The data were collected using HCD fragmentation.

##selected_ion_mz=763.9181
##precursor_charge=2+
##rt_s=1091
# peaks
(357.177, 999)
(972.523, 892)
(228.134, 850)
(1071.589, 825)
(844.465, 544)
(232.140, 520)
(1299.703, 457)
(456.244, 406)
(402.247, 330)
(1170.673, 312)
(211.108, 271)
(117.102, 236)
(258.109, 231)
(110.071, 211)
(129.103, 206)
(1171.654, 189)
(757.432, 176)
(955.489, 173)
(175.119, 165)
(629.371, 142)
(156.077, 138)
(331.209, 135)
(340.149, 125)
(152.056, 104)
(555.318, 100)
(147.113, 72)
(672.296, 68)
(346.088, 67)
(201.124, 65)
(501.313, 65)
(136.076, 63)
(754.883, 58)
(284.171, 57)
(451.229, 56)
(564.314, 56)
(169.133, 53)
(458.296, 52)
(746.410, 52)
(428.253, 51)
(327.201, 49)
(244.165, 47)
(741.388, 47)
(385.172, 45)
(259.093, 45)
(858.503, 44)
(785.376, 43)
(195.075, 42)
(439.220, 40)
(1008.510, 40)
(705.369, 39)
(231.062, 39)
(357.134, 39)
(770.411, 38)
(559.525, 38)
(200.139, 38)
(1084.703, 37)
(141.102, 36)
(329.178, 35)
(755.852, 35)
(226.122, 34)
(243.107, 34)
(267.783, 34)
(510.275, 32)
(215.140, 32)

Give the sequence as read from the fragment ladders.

The neutral mass of the precursor (m/z 763.9181, 2+) is 1525.822 Da.

y series | from C-terminus | start H2O + H+ (19.018):
y1 175.119: +156.101 = R
y2 232.140: +57.021 = G
y3 331.209: +99.069 = V
y4 402.247: +71.038 = A
y5 501.313: +99.066 = V
y6 629.371: +128.058 = Q
y7 757.432: +128.061 = Q
y8 844.465: +87.033 = S
y9 972.523: +128.058 = Q
y10 1071.589: +99.066 = V
y12 1299.703: +228.114 = a gap (could be D + L/I, or E + V, in either order)
From: last y ion; to: whole peptide (MH+); difference: 227.13 = a gap (could be A + R, or L/I + N, or Q + V, in either order)

Series: b; read from: N-terminus; start: a proton (1.007):
b2 228.134: +227.127 = a gap (could be A + R, or L/I + N, or Q + V, in either order)
b3 357.177: +129.043 = E
b4 456.244: +99.067 = V
b5 555.318: +99.074 = V
b7 770.411: +215.093 = a gap (could be N + T, or Q + S, in either order)

That gives {227.127}EVVQSQQVAVGR; these steps do not settle the rest.

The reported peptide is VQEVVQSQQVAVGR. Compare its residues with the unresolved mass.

The gap of 227.127 is VQ, calculated 227.127.
Peptide mass: 1525.821 Da (calculated).

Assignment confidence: confident, 99%
Peaks accounted for: 175.119 is y1 | 200.139 is a2 | 211.108 is b2-17 | 228.134 is b2 | 232.140 is y2 | 258.109 is internal QE | 327.201 is internal VVQ | 329.178 is a3 | 331.209 is y3 | 340.149 is b3-17 | 357.177 is b3 | 402.247 is y4 | 428.253 is a4 | 439.220 is b4-17 | 456.244 is b4 | 501.313 is y5 | 555.318 is b5 | 629.371 is y6 | 757.432 is y7 | 770.411 is b7 | 844.465 is y8 | 955.489 is y9-17 | 972.523 is y9 | 1008.510 is b9-18 | 1071.589 is y10 | 1299.703 is y12